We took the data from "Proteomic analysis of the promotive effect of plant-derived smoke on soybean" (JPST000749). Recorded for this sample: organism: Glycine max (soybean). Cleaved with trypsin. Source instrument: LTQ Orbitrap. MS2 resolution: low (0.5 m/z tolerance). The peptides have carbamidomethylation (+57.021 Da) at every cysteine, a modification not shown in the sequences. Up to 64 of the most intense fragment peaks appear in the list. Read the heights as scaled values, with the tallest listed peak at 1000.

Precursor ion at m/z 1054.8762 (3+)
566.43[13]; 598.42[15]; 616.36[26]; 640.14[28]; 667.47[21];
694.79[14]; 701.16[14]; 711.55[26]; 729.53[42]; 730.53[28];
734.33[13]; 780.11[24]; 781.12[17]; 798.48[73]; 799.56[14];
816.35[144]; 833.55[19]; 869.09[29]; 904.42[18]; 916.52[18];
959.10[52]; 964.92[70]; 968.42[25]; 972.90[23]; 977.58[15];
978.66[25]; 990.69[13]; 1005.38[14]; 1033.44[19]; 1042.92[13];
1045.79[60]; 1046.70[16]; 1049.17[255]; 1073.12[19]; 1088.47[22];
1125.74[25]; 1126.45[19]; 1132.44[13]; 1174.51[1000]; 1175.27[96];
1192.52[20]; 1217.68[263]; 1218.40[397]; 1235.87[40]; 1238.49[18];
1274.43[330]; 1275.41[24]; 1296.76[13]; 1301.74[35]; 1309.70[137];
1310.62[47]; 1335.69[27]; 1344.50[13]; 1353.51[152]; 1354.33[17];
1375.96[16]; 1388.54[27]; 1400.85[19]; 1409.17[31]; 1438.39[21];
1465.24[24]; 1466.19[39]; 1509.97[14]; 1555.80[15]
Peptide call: ASIWSALSPSVQQASLHVDSEFQSLFISK (prob. 90%)
Modified residues: none | Chemical formula: C143H220N36O45 | Theoretical neutral mass: 3161.6033 Da | Share of listed intensity explained: 62% | Bond coverage: 9 of 28 | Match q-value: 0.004 | Order taken from the database: A1-W4, S10-Q12, Q13-A14, S15-I27, S28-K29
Marked peaks: 616.36 = b6; 729.53 = b7; 798.48 = b8-H2O; 799.56 = b8-H2O+i; 816.35 = b8; 869.09 = y15^2; 968.42 = y17^2; 1049.17 = precursor-H2O^3; 1125.74 = y20^2; 1174.51 = y21^2; 1217.68 = y22^2; 1274.43 = y23^2; 1309.70 = y24^2; 1353.51 = y25^2; 1465.24 = b27^2